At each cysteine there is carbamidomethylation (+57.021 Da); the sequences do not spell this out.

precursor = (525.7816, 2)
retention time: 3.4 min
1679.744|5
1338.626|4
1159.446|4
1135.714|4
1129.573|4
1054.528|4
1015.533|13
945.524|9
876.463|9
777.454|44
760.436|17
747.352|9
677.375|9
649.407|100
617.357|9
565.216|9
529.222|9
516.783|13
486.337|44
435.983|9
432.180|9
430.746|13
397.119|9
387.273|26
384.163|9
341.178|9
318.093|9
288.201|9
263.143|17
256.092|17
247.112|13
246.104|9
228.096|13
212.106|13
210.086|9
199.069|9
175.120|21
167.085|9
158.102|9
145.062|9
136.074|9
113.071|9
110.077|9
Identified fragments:
175.120: y(1)
288.201: y(2)
387.273: y(3)
486.337: y(4)
649.407: y(5)
777.454: y(6)
565.216: b(5)
876.463: b(8)
760.436: y(6)-NH3
430.746: y(7)-H2O 2+
256.092: b(3)-H2O
145.062: a(2)
246.104: a(3)
516.783: parent-H2O 2+
136.074: imm(Y)
Best match: DGTQYVVLR (99%)
Modified residues: none
Chemical formula: C46H75N13O15
Error: -1.8 ppm
Explained intensity: 59%
Bond coverage: 6 of 8
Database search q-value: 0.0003
Precursor neutral mass: 1049.549 Da

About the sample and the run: Conditions of this sample: organism: Physcomitrella patens. Protease: trypsin. Analysis was carried out on TripleTOF 5600.